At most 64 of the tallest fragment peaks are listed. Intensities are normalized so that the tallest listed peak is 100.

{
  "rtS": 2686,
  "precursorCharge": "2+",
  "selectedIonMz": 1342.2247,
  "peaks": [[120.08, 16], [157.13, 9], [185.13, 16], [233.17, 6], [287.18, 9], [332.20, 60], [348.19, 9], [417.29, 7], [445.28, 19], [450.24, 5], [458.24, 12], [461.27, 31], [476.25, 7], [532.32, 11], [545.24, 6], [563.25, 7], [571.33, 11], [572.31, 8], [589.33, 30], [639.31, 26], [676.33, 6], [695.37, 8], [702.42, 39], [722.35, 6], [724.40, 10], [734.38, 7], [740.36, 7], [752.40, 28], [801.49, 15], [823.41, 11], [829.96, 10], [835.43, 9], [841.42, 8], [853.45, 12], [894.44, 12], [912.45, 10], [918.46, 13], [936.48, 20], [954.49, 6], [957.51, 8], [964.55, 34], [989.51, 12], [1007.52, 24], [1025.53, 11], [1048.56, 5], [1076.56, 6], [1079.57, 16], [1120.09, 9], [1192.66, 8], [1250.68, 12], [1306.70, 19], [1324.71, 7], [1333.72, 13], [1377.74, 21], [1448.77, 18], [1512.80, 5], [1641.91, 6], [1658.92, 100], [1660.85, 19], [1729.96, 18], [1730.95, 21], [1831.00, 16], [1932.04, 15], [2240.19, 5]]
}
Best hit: AIFISGYTTAPLAANLDYVLQGKEK (99%)
Chemical formula: C124H195N29O37
Theoretical neutral mass: 2682.4269 Da
Mass error: +3.0 ppm
Bond coverage: 18 of 24
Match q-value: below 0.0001
From protein: Na(+)-translocating NADH-quinone reductase subunit A (nqrA, F0RB65)
Position in protein: 149-173
Neutral mass: 2682.435 Da
Residues whose order the peaks leave open: A1-I2, P11-L12, L20-Q21, G22-K25
Fragment ions: y15 at 1658.92; b3 at 332.20; y6 at 702.42; y8 at 964.55; y4 at 461.27; b6 at 589.33; b7 at 752.40; b10-H2O at 1007.52; b14 at 1377.74; b9-H2O at 936.48; b13 at 1306.70; b4 at 445.28; y13 at 1448.77; y16 at 1729.96; y9 at 1079.57; immonium F at 120.08; y17 at 1831.00; b2 at 185.13; y7 at 801.49; y18 at 1932.04; p-NH3++ at 1333.72; b8 at 853.45; b10 at 1025.53; b6-H2O at 571.33; b5 at 532.32; a7 at 724.40; y15++ at 829.96; b8-H2O at 835.43; y21++ at 1120.09; int(FIS) at 348.19; a2 at 157.13; y5-NH3 at 572.31; y18-H2O++ at 957.51; y10 at 1192.66; a4 at 417.29; b7-H2O at 734.38; y15-NH3 at 1641.91; y20++ at 1076.56; b9 at 954.49

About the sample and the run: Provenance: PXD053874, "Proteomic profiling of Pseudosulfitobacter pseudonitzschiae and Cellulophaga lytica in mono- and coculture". Species in the dataset: Cellulophaga lytica and Pseudosulfitobacter pseudonitzschiae. Recorded for this sample: material: cells from agar colonies; medium: RMAR agar (1.2% agar). The peptides result from digestion with trypsin. Fragmentation by HCD; spectra measured on Orbitrap Exploris 480.